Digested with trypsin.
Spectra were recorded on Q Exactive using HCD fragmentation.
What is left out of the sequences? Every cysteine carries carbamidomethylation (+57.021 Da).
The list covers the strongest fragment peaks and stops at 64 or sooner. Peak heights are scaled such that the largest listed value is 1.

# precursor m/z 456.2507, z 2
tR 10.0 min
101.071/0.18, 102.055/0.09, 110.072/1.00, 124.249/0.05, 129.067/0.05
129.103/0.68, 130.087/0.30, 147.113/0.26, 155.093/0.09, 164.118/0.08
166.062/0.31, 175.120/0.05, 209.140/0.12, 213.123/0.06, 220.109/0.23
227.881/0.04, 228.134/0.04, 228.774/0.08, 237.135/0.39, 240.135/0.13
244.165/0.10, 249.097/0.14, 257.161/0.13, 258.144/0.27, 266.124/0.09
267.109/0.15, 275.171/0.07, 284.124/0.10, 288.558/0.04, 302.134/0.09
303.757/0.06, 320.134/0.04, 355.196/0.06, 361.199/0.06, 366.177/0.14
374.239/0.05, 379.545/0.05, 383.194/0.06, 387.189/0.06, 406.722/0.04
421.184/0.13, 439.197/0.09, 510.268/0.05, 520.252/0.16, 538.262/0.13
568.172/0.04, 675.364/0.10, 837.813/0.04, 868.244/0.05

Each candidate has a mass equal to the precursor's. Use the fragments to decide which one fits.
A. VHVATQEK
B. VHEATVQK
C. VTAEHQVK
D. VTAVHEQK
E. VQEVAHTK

The answer is B. Tally of matched b and y ions: 5 for A, 9 for B, 5 for C, 4 for D and 4 for E.

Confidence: secure, 99%
Peak annotations: [(147.11, "y1"), (275.17, "y2"), (374.24, "y3"), (675.36, "y6"), (406.72, "y7^2"), (237.14, "b2"), (366.18, "b3"), (538.26, "b5"), (383.19, "b7^2"), (129.10, "y1-H2O"), (130.09, "y1-NH3"), (257.16, "y2-H2O"), (258.14, "y2-NH3"), (520.25, "b5-H2O"), (209.14, "a2"), (510.27, "a5"), (228.13, "internal VQ"), (249.10, "internal HE-H2O"), (267.11, "internal HE"), (284.12, "internal EAT-H2O"), (302.13, "internal EAT"), (101.07, "Q immonium"), (102.06, "E immonium"), (110.07, "H immonium")]